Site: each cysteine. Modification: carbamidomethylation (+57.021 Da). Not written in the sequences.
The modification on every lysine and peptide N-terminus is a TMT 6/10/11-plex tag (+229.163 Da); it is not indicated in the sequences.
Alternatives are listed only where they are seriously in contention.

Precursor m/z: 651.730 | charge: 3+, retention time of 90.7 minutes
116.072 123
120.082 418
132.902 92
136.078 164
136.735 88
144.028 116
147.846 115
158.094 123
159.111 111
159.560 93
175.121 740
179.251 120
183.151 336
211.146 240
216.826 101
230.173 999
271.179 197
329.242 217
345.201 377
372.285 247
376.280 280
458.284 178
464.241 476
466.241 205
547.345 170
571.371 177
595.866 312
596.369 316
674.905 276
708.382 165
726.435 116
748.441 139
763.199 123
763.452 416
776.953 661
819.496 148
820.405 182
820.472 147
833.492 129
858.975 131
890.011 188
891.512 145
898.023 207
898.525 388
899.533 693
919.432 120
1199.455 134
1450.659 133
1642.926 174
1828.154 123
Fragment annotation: y1 +R 175.12 | y7 763.45 | b1 +D 345.20 | b2 +L 458.28 | b3 +L 571.37 | b6++ +FKD 595.87 | b8++ +SA 674.91 | b9++ +F 748.44 | b10++ +G 776.95 | b11++ +L 833.49 | y1-NH3 158.09 | y2-NH3 271.18 | imm. F 120.08 | whole tag 230.17 | b6++ M+1 596.37
Putative peptide: DLLFKDSAFGLLR
ID confidence: 0.99
Alternative assignments: none found
Calculated mass: 1952.1501 Da; Share of listed intensity explained: 45%; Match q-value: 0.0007; Order not shown by the fragments: F4-D6, S7-A8

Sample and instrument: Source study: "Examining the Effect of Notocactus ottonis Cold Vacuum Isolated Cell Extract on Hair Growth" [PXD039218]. Skin proteins extracted, FASP trypsin digestion, TMT 10-plex labelling, basic pH reversed-phase stage-tip fractionation into 12 fractions, LC-MS/MS on Q Exactive. Conditions of this sample: organism: Mus musculus; material: skin; treatment: vehicle (propylene glycol, ethanol, water); time: 1 week; fraction: 4. Protease used: trypsin. Instrument: Q Exactive; fragmentation: HCD.